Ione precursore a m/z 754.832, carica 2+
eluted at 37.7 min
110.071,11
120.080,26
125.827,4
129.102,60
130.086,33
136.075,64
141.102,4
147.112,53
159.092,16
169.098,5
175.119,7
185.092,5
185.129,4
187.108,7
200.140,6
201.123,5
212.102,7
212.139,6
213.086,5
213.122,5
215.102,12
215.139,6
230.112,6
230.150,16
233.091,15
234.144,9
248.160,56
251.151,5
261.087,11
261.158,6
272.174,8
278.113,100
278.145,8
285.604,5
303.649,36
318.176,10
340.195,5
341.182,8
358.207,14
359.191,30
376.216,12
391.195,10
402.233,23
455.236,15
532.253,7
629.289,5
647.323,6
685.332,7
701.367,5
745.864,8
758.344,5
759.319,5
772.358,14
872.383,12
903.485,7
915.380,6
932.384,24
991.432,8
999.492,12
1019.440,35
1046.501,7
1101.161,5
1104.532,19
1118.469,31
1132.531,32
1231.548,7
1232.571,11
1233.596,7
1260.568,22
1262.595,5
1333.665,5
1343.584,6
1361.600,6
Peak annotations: 110.071 (Imm-H), 129.102 (y1-H2O), 130.086 (y1-NH3), 136.075 (Imm-Y), 147.112 (y1), 159.092 (Imm-W), 261.087 (b2-NH3), 261.158 (y2), 278.113 (b2), 318.176 (y3), 391.195 (b3), 455.236 (y4), 685.332 (y6), 772.358 (y7), 932.384 (y8), 1118.469 (y9), 1231.548 (y10)
Likeliest peptide: YNIWC(cam)STEHGNK [very strong]
Molecular formula: C65H93N19O21S | Calculated mass: 1507.6514 Da | Intensity explained: 43% | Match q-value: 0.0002 | Source protein: YTH domain-containing family protein 2 (YTHDF2, Q9Y5A9) | Protein positions: 429-440 | Measured neutral mass: 1507.649 Da
Probably mixed in: VDEERENFLQTK (2+), giving 215.102 (b2), 248.160 (y2), 376.216 (y3), 629.289 (b5), 1019.440 (b8), 1132.531 (b9)

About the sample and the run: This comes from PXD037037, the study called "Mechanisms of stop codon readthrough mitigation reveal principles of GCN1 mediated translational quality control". The study's record names Caenorhabditis elegans and Homo sapiens. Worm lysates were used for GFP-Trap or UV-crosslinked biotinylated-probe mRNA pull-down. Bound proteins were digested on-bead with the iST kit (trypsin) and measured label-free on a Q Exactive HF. Digestion was done with trypsin. Instrument used: Q Exactive HF. Fragmentation used: HCD.